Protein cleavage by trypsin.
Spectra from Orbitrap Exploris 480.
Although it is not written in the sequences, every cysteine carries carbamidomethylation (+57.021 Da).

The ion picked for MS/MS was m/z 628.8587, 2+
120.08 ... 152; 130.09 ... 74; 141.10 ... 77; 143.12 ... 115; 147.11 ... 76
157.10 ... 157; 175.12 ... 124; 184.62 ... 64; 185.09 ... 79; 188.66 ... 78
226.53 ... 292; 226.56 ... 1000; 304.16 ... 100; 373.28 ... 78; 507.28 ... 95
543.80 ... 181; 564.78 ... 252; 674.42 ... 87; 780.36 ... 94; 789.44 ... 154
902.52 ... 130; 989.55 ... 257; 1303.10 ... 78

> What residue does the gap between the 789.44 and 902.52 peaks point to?
For a gap of 113.08, the match is leucine or isoleucine (L/I), with residue mass 113.08.

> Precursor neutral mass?
Take the m/z, subtract 1.00728, multiply what remains by 2, and you get 1255.703 Da.

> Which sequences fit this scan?
GLPSLDSVDLLK (near certain)

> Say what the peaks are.
130.09	y1-NH3
143.12	a2
147.11	y1
373.28	y3
543.80	y10²⁺
674.42	y6
789.44	y7
902.52	y8
989.55	y9

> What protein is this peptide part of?
Protein kinase domain-containing protein (DAEQUDRAFT_693396, A0A165P796, Daedalea quercina), residues 668 to 679; it is shared, with other genes numbering 1.

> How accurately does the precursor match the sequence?
The computed m/z is 628.8585; the error is therefore +0.4 ppm.